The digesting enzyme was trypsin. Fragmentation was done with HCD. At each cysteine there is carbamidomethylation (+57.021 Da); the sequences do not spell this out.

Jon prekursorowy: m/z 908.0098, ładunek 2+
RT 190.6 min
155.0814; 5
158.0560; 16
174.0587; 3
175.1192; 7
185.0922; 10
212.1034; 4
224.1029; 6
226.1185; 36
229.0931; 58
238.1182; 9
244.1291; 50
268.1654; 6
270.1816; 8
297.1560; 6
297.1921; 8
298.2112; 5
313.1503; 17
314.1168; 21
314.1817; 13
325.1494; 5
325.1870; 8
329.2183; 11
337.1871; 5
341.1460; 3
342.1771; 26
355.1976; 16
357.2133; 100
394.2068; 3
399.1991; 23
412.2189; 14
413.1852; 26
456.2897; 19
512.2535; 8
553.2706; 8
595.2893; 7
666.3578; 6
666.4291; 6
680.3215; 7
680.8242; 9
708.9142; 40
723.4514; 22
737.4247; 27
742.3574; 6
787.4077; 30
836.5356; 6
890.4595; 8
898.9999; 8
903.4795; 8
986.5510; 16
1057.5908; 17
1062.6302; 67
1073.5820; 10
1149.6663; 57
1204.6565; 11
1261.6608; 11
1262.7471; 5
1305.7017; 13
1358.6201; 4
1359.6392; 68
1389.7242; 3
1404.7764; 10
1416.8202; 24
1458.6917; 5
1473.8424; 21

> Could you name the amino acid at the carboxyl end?
Arginine [R].

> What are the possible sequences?
1) [Carbamyl]-NALGPGLSPELGPLPALR (secure, 99%)

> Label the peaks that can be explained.
175.1192  y1
456.2897  y4
666.4291  y6
723.4514  y7
836.5356  y8
1062.6302  y10
1149.6663  y11
1262.7471  y12
1416.8202  y14
708.9142  y14^2
1473.8424  y15
737.4247  y15^2
158.0560  b1
229.0931  b2
342.1771  b3
399.1991  b4
553.2706  b6
666.3578  b7
325.1494  b3-NH3
314.1817  a3
898.9999  precursor-H2O^2
155.0814  internal GP
185.0922  internal SP
212.1034  internal GPG
268.1654  internal LGP
325.1870  internal LGPG
355.1976  internal PGLS

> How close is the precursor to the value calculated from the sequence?
The theoretical value, m/z 908.0098, yields a relative error of 0.0 ppm.

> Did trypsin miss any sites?
Missed sites: 0.

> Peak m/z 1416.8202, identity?
The signal at m/z 1416.8202 corresponds to y14, namely the last 14 residues (PGLSPELGPLPALR), charge 1+.

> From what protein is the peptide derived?
Leucine-rich repeat-containing protein 47 (LRRC47, Q8N1G4), residues 85 to 102.